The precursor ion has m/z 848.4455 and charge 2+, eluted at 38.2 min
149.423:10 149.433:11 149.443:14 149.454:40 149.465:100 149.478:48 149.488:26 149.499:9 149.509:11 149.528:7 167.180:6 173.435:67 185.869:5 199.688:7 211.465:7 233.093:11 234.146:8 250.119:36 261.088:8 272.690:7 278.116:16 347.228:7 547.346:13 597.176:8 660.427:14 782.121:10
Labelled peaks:
y2 234.146
a2 250.119
b2-NH3 261.088
b2 278.116
y3 347.228
y5 547.346
y6 660.427
Ranked matches:
#1 NYTSDDLNILSILSK (0.90)
Formula: C74H122N18O27; Calculated monoisotopic mass: 1694.8727 Da; Precursor error: +2.2 ppm; Bond coverage: 5 of 14; Source protein: Sporulation stage II, protein E (CD630_26850, Q183C1); Taxon: Clostridioides difficile; Observed mass: 1694.876 Da

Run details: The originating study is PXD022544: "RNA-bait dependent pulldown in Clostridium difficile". The material is from Clostridioides difficile 630. Sample conditions: strain: 630; material: cell lysate; extract: RNA-bait pull-down eluate (streptavidin beads). The peptides come from proteins digested with trypsin. The measurements used Orbitrap Fusion as the mass spectrometer and HCD for fragmentation.